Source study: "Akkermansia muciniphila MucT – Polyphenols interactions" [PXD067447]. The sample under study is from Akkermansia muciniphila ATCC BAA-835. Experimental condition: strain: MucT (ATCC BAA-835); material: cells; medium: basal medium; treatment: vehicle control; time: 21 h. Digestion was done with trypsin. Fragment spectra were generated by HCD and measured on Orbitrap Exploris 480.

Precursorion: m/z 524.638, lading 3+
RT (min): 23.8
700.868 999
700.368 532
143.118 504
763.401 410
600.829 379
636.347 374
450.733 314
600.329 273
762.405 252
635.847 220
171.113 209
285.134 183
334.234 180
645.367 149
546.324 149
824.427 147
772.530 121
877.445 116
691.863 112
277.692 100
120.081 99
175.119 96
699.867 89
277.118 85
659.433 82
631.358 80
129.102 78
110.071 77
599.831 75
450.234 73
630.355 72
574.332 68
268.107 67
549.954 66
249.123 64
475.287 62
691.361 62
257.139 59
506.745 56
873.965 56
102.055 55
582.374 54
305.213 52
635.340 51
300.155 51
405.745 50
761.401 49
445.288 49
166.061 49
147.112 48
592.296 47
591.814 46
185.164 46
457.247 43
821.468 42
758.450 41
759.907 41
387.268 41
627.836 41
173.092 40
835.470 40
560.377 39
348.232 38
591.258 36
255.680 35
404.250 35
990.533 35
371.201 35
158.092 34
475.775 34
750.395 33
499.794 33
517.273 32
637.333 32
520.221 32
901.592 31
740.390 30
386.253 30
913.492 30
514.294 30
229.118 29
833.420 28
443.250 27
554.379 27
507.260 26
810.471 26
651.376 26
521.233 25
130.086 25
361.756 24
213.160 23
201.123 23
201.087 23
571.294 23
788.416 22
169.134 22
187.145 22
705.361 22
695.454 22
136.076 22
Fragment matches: 147.112: y1+ +K, 404.250: y4+ +SGL, 475.287: y5+ +A, 546.324: y6+ +A, 877.445: y9+ +DCI, 990.533: y10+ +L, 386.253: b3+ +TRK, 582.374: b5+ +PV, 695.454: b6+ +L, 348.232: b6++, 405.745: b7++ +D, 913.492: b8+ +C, 457.247: b8++, 129.102: y1-H2O+, 130.086: y1-NH3+, 554.379: a5+
Candidates, best first:
1. TRKPVLDCIAASGLK [90%]
Formula: C68H122N20O20S | Theoretical neutral mass: 1570.8865 Da | Matched intensity: 9% | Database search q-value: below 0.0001 | Taxon: Akkermansia muciniphila | Measured neutral mass: 1570.892 Da | Order not shown by the fragments: T1-K3, P4-V5, S12-L14